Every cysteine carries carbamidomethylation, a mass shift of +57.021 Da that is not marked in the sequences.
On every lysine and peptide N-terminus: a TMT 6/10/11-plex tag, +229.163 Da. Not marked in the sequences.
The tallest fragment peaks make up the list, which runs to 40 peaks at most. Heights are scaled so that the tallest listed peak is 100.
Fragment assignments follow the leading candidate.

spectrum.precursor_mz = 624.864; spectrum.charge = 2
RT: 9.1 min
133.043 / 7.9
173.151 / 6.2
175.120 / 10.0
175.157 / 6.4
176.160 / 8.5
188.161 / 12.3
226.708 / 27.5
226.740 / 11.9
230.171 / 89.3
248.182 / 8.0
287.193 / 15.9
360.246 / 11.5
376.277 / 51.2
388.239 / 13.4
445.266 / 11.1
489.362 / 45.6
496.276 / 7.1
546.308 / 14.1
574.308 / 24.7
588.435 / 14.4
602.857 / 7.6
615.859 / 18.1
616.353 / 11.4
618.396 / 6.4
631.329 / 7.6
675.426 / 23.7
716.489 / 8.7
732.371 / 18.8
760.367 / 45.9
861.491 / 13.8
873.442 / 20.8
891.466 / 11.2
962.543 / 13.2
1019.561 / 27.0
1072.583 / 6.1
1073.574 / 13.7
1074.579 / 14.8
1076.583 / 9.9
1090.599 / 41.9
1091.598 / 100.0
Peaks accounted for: y1 at 376.277 | y2 at 489.362 | y3 at 618.396 | y4 at 675.426 | y6 at 861.491 | y7 at 962.543 | b1 at 287.193 | b2 at 388.239 | b3 at 445.266 | b4 at 574.308 | b5 at 631.329 | b6 at 760.367 | b7 at 873.442 | a2 at 360.246 | a4 at 546.308 | a6 at 732.371 | p-18^2 at 615.859 | p-17^2 at 616.353 | cleaved tag at 230.171
Candidate sequences:
1. GTGEGELK - highly likely, 90%
Monoisotopic mass: 1247.7127 Da | Intensity explained: 56% | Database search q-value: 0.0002

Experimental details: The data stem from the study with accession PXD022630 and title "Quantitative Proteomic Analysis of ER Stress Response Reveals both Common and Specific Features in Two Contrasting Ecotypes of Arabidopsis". The sample was sourced from Arabidopsis thaliana. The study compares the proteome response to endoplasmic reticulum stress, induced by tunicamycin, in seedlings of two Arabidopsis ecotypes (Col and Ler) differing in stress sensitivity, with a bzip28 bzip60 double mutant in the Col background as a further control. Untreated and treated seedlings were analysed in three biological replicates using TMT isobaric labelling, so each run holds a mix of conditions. Experimental condition: material: whole seedlings. Protease for the digest: trypsin. Acquired on Q Exactive with HCD.